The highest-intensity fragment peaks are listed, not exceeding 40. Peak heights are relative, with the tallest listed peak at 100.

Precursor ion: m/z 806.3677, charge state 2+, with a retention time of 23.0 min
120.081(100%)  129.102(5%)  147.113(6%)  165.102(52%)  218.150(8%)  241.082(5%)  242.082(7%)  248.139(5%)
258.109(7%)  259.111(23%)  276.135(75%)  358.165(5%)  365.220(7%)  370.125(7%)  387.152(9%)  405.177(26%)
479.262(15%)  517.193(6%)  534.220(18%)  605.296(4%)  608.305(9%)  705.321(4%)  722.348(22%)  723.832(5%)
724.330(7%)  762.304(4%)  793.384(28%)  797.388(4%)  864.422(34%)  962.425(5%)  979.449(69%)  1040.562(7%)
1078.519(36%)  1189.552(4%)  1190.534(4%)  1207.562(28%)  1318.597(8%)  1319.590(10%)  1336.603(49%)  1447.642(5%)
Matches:
#1 FQEEVDAANENFAK	0.99
Mods: none | Chemical formula: C70H102N18O26 | Theoretical neutral mass: 1610.7213 Da | Explained intensity: 87% | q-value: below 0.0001 | Organism: Cellulophaga lytica | Neutral mass: 1610.721 Da | Stretches of unproven order: F1-Q2
Annotation: F immonium (120.081), b2 (276.135), y9 (979.449), y12 (1336.603), y10 (1078.519), y8 (864.422), y11 (1207.562), y7 (793.384), b3 (405.177), b2-NH3 (259.111), y6 (722.348), b4 (534.220), y4 (479.262), y12-H2O M+1 (1319.590), y5 (608.305), internal QEE (387.152), y12-H2O (1318.597), y2 (218.150), y3 (365.220), internal QE (258.109), y13-H2O^2+ M+1 (724.330), y1 (147.113), b4-NH3 (517.193), y13-H2O^2+ (723.832), y1-H2O (129.102), y13-NH3 (1447.642), y9-NH3 (962.425), a2 (248.139), y11-NH3 (1190.534), y6-NH3 (705.321), y11-H2O (1189.552)

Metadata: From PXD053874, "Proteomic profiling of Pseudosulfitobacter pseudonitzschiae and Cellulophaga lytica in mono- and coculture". Species listed for the study: Cellulophaga lytica and Pseudosulfitobacter pseudonitzschiae. Conditions of this sample: material: cells from agar colonies; medium: RMAR agar (1.2% agar). Cleaved with trypsin. Acquisition: HCD on Orbitrap Exploris 480.